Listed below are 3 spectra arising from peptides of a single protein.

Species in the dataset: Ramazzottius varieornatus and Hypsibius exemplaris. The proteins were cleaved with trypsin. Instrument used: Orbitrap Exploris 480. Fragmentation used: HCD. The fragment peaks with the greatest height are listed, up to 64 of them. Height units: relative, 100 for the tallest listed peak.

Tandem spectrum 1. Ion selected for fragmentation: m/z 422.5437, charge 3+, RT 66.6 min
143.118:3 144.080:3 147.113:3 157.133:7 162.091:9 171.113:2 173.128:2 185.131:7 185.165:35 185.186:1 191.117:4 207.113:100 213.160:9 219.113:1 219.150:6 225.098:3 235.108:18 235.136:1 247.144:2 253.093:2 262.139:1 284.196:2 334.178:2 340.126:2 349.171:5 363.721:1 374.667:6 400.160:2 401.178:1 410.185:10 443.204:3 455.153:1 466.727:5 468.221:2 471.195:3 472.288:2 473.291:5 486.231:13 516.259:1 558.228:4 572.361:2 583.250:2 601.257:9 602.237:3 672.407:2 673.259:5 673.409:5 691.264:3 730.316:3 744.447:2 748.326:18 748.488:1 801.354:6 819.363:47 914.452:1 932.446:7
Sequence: SFVIAFDHSDK - 0.99
Identified fragments: 147.11 -> y1; 185.17 -> int VI-CO; 191.12 -> int AF-CO; 207.11 -> a2; 213.16 -> int VI; 219.11 -> int AF; 219.15 -> int FV-CO; 225.10 -> int HS; 235.11 -> b2; 247.14 -> int FV; 253.09 -> int DH; 262.14 -> y2; 284.20 -> int VIA; 334.18 -> b3; 340.13 -> int DHS; 349.17 -> y3; 374.67 -> y6²⁺; 400.16 -> int FDH; 401.18 -> y7-H2O²⁺; 410.19 -> y7²⁺; 455.15 -> int DHSD; 466.73 -> y8²⁺; 468.22 -> y4-H2O; 471.20 -> int AFDH; 486.23 -> y4; 516.26 -> y9²⁺; 583.25 -> y5-H2O; 601.26 -> y5; 730.32 -> y6-H2O; 748.33 -> y6; 801.35 -> y7-H2O; 819.36 -> y7; 932.45 -> y8

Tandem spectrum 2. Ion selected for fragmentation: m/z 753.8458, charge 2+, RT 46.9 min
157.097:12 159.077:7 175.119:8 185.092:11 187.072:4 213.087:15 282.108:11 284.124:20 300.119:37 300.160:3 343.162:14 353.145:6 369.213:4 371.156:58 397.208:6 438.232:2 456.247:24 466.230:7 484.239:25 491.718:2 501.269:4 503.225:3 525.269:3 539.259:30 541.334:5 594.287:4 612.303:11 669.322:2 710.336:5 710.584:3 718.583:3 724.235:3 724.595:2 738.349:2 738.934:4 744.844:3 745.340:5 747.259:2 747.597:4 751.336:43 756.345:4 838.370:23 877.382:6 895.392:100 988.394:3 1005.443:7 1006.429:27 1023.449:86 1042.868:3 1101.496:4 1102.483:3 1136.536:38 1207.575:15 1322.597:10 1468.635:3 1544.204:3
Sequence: SPDALQGSPDGGSYR - 0.99
Identified fragments: 157.10 -> a2; 159.08 -> int DA-CO; 175.12 -> y1; 185.09 -> b2; 187.07 -> int DA; 213.09 -> int PD; 282.11 -> b3-H2O; 284.12 -> int PDA; 300.12 -> b3; 343.16 -> a4; 353.15 -> b4-H2O; 371.16 -> b4; 397.21 -> int PDAL; 456.25 -> a5; 466.23 -> b5-H2O; 484.24 -> b5; 503.23 -> y10-H2O²⁺; 525.27 -> int PDALQ; 539.26 -> y5; 594.29 -> b6-H2O; 612.30 -> b6; 669.32 -> b7; 710.34 -> y14²⁺; 738.35 -> b8-H2O; 744.84 -> precursor-H2O²⁺; 745.34 -> precursor-NH3²⁺; 751.34 -> y7; 756.35 -> b8; 838.37 -> y8; 877.38 -> y9-H2O; 895.39 -> y9; 1005.44 -> y10-H2O; 1006.43 -> y10-NH3; 1023.45 -> y10; 1136.54 -> y11; 1207.58 -> y12; 1322.60 -> y13

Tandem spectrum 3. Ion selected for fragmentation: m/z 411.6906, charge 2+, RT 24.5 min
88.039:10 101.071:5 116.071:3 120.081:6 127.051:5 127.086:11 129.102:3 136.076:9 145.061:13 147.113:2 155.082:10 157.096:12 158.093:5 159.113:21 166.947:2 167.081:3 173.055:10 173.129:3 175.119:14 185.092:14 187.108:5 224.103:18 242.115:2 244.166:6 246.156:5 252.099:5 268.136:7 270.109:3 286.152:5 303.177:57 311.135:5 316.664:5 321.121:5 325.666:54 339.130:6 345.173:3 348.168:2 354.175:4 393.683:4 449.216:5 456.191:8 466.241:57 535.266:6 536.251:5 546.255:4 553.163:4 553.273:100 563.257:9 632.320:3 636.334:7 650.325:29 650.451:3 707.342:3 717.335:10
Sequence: DGPSYGAR - 0.99
Identified fragments: 88.04 -> a1; 127.09 -> int GP-CO; 136.08 -> imm. Y; 145.06 -> a2; 155.08 -> int GP; 157.10 -> int PS-CO; 158.09 -> y1-NH3; 167.08 -> int PS-H2O; 173.06 -> b2; 175.12 -> y1; 185.09 -> int PS; 242.12 -> a3; 246.16 -> y2; 252.10 -> b3-H2O; 268.14 -> y5-H2O²⁺; 270.11 -> b3; 286.15 -> y3-NH3; 303.18 -> y3; 316.66 -> y6-H2O²⁺; 325.67 -> y6²⁺; 339.13 -> b4-H2O; 345.17 -> y7-H2O²⁺; 354.18 -> y7²⁺; 449.22 -> y4-NH3; 466.24 -> y4; 535.27 -> y5-H2O; 536.25 -> y5-NH3; 553.27 -> y5; 632.32 -> y6-H2O; 650.33 -> y6; 707.34 -> y7

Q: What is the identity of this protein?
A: Uncharacterized protein (RvY_17181-1, A0A1D1W193, Ramazzottius varieornatus).

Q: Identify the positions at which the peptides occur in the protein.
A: SPDALQGSPDGGSYR (65-79), DGPSYGAR (235-242), SFVIAFDHSDK (725-735).

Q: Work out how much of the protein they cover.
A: 34 out of 1098 residues (3%).